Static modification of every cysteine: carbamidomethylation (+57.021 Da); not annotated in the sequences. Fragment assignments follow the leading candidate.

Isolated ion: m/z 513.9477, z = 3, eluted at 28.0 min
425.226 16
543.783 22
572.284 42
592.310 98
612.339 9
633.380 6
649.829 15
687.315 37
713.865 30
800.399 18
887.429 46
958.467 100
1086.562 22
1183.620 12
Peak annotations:
543.78  y9++
572.28  y4
592.31  y10++
612.34  int(PKASLD)
649.83  y11++
687.32  y5
713.87  y12++
800.40  y6
887.43  y7
958.47  y8
1086.56  y9
1183.62  y10
Top candidate: IKDPKASLDFYSR (confidence 99%)
Molecular formula: C70H110N18O21
Mass error: +7.8 ppm
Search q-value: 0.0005
Precursor neutral mass: 1538.821 Da
Stretches of unproven order: F10-R13

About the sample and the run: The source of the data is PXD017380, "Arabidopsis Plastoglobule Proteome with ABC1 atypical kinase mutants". Organism: Arabidopsis thaliana. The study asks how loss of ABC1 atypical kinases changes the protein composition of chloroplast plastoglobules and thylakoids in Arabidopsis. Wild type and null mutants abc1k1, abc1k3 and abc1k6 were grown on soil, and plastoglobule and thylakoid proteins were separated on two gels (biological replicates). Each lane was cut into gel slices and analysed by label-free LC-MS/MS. Sample conditions: strain: Col-0; time: 2.5 weeks growth; medium: soil, 16 hour photoperiod. Proteins were digested with trypsin. The mass spectrometer was Q Exactive.